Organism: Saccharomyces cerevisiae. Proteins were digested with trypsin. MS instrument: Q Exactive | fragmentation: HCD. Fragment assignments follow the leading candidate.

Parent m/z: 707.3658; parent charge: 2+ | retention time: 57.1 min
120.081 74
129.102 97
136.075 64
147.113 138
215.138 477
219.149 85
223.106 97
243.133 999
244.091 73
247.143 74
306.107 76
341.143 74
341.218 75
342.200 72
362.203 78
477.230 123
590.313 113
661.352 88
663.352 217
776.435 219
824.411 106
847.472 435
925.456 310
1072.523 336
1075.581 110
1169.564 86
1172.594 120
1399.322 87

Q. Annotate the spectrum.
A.
b2	243.133
a2	215.138
y9	1072.523
y8	925.456
y1	147.113
y4	477.230
b5	590.313
b7	824.411
y1-H2O	129.102
y6	661.352
internal-VF-CO	219.149
y3	362.203
immonium F	120.081
internal-VF	247.143
b3	342.200
immonium Y	136.075

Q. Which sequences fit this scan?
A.
- IEVFTYALDNTK, 99%